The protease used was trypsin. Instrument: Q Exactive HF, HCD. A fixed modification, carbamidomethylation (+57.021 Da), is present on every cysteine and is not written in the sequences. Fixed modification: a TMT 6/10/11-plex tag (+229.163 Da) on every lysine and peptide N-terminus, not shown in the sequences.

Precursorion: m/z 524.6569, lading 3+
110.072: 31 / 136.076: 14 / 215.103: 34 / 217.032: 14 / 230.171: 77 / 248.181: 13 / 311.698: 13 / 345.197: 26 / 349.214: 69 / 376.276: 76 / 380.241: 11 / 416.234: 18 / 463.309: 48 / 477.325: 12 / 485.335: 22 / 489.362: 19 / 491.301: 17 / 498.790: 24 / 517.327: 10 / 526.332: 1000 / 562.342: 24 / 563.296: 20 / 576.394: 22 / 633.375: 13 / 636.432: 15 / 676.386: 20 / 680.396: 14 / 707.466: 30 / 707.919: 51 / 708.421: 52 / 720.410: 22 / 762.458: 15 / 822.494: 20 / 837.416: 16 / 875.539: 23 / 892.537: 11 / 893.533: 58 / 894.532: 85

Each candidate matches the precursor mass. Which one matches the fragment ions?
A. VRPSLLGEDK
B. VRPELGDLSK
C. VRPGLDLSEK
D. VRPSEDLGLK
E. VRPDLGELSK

E: VRPDLGELSK. Count the b and y ions that match: 3 for A, 5 for B, 2 for C, 3 for D and 8 for E.

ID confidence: very strong, 99%
Fragment matches:
  230.171 intact tag
  376.276 y(1)
  349.214 b(4)(2+)
  463.309 y(2)
  498.790 b(7)(2+)
  875.539 y(6)
  485.335 b(2)
  576.394 y(3)
  762.458 y(5)
  680.396 b(4)-17